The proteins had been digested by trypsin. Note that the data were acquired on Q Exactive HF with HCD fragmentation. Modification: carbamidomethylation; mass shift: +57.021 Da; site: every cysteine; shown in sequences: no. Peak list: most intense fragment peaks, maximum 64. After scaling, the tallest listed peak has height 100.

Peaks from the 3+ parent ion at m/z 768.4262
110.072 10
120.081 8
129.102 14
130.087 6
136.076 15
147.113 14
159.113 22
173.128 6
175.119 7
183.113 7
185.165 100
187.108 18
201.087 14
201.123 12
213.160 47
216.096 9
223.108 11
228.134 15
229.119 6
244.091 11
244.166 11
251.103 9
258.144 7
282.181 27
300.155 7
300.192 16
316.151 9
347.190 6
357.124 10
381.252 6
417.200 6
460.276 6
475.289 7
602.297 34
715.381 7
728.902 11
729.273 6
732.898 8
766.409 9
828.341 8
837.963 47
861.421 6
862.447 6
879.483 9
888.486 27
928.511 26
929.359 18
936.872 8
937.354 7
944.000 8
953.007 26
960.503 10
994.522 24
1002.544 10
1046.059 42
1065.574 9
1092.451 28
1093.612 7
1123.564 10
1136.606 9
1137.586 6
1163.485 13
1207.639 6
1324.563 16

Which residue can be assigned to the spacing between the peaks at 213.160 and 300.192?
Between the peaks lies a gap of 87.032, matching serine (S), for which the residue mass is 87.032.

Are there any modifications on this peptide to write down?
No, none to report.

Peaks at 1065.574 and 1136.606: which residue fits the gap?
A residue mass of 71.037, that of alanine (A), matches the observed gap of 71.032.

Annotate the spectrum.
147.11: y1 +K; 347.19: y3 +AE; 460.28: y4 +L; 928.51: y8; 1065.57: y9 +H; 1136.61: y10 +A; 732.90: y13^2 +SIQ; 837.96: y15^2 +PL; 888.49: y16^2 +T; 953.01: y17^2 +E; 1002.54: y18^2 +V; 1046.06: y19^2 +S; 213.16: b2 +VL; 300.19: b3 +S; 129.10: y1-18; 130.09: y1-17; 258.14: y2-18; 879.48: y16-18^2; 944.00: y17-18^2; 282.18: b3-18; 381.25: b4-18; 185.17: a2; 159.11: int. SV-28; 173.13: int. LS-28; 183.11: int. LS-18; 187.11: int. SV; 201.09: int. AE; 201.12: int. LS; 229.12: int. VE; 316.15: int. SVE; 417.20: int. SVET; 110.07: immonium H

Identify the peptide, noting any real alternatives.
VLSVETPLSIQAHPNKELAEK
How sure: 0.99

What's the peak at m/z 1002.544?
The signal at m/z 1002.544 is annotated y18^2: the last 18 residues (VETPLSIQAHPNKELAEK), charge 2+.

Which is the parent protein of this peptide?
Mannose-6-phosphate isomerase (MPI, P34949), residues 100 to 120.

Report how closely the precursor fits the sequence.
Against the calculated m/z of 768.4250, the error is +1.5 ppm.